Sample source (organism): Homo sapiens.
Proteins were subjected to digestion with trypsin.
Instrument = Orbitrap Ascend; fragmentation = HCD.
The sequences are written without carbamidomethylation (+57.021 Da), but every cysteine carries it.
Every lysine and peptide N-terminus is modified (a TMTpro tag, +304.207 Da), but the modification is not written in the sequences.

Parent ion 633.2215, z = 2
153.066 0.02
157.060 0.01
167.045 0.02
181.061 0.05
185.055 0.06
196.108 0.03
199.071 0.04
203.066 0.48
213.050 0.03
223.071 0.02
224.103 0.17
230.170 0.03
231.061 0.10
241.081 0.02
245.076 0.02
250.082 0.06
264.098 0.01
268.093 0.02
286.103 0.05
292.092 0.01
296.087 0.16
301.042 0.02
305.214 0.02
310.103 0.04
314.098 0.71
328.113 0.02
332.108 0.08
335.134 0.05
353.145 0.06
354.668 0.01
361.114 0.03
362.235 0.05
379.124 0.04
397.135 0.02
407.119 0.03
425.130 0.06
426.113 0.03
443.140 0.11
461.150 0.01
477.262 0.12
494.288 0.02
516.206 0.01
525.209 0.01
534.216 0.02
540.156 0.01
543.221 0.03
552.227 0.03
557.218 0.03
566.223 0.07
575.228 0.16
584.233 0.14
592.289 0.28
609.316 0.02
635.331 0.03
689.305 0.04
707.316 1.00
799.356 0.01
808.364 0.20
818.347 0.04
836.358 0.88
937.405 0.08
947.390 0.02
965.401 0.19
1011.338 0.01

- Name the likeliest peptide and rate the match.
  GDDDEES(ph)D, 0.99

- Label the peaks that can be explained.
  203.07: y2-H3PO4
231.06: DD internal
245.08: DE internal
301.04: y2
305.21: tag ion
332.11: y3-H3PO4
362.24: b1
461.15: y4-H3PO4
477.26: b2
584.23: prec-H3PO4^2
592.29: b3
689.31: b4-H2O
707.32: b4
808.36: a5
818.35: b5-H2O
836.36: b5
937.41: a6
947.39: b6-H2O
965.40: b6

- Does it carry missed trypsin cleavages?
  No, none.